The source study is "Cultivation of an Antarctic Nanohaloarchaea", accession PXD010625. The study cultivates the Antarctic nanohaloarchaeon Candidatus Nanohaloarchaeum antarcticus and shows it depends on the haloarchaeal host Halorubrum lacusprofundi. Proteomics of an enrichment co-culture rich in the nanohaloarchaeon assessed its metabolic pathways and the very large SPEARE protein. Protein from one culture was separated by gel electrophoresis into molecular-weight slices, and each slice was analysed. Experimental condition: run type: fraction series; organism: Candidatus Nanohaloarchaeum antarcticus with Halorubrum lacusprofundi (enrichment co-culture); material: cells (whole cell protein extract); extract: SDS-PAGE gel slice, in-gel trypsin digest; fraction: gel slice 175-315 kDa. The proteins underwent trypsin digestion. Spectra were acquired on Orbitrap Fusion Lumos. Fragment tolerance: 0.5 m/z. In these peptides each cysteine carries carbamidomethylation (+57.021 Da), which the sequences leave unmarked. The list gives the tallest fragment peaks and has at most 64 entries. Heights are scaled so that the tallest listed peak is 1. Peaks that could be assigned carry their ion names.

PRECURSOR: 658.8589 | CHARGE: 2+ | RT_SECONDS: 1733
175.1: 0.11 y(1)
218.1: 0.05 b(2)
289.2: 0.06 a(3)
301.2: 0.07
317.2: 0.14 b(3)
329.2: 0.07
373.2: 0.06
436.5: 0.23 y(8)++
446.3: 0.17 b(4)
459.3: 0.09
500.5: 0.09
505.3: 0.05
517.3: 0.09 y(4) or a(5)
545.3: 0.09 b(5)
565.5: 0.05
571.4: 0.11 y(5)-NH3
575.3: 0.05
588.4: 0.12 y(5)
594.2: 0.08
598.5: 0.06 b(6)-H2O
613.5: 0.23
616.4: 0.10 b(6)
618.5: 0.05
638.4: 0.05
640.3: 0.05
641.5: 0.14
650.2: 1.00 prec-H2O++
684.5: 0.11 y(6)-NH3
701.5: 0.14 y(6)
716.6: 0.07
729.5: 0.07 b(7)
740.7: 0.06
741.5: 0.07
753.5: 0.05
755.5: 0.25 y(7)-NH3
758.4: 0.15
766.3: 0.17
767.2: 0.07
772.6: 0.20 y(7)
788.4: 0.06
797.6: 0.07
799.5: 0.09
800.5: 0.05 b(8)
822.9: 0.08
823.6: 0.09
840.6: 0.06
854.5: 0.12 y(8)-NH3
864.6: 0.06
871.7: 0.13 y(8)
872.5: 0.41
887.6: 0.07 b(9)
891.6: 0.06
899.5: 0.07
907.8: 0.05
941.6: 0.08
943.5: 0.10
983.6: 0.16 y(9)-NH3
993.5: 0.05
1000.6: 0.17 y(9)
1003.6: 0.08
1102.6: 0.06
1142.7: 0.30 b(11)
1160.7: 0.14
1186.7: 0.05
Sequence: CGVEVALASVRR
Certainty: secure, 99%
Monoisotopic mass: 1315.7031 Da
Mass error: +0.1 ppm
Share of listed intensity explained: 54%
Backbone bonds with an ion: 9 of 11
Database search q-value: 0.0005
Residues the ladder does not order: C1-G2, V10-R11